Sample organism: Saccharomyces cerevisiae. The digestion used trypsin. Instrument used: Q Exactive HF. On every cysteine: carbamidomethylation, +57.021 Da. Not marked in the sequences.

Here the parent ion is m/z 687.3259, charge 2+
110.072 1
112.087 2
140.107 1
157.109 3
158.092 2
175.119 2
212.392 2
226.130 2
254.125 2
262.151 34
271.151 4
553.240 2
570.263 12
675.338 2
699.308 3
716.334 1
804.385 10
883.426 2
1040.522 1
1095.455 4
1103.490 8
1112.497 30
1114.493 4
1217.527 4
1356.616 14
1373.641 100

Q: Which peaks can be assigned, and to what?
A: imm(R-NH3) (112.087) | y1-H2O (157.109) | y1-NH3 (158.092) | y1 (175.119) | b2-NH3 (254.125) | y2 (262.151) | b2 (271.151) | b5-NH3 (553.240) | b5 (570.263) | y5 (675.338) | b6 (699.308) | y6 (804.385) | b7 (883.426) | y9 (1103.490) | b9 (1112.497) | precursor (1373.641)

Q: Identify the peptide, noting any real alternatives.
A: RNPSDEK(+56.03)NDSR
Probability correct: 0.90

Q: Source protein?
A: Transposon Ty1-BR Gag polyprotein (TY1A-BR, Q12217), residues 362 to 372 (shared; other genes: 26).

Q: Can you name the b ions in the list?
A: b2, b5, b6, b7 and b9.

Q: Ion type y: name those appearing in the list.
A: y1, y2, y5, y6 and y9.

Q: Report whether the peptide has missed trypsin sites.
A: Yes, 1; the enzyme did not cut after R1.